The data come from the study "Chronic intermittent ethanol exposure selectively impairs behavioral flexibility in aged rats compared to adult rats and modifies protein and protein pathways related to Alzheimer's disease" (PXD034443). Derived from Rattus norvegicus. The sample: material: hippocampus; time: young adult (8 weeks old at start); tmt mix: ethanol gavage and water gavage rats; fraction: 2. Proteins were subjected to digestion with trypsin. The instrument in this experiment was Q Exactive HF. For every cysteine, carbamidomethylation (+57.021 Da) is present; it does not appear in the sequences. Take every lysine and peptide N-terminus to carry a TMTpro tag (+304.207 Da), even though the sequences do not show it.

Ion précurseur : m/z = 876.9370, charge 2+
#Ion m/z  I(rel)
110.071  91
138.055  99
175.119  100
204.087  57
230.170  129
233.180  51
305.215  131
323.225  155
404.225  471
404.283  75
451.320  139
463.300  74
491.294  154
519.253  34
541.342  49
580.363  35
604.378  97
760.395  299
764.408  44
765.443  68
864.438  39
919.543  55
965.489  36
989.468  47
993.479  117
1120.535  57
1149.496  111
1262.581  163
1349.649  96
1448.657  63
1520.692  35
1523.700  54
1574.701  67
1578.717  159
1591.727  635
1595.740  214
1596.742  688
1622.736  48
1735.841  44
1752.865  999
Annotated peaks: precursor = 1752.87; y4 = 404.23; y7 = 760.40; y11 = 1262.58; b1 = 491.29; tag ion = 305.22; b5 = 993.48; y10 = 1149.50; y1 = 175.12; b2 = 604.38; b8 = 1349.65; a1 = 463.30; y9 = 989.47; b3 = 764.41; a5 = 965.49; y5 = 519.25
Best candidate: WLCNDQIDAGTR
Reliability: near certain
PTMs: only the fixed ones
Theoretical neutral mass: 1751.8586 Da
Precursor mass error: +0.5 ppm
Explained intensity: 49%
Bonds covered: 7 of 11
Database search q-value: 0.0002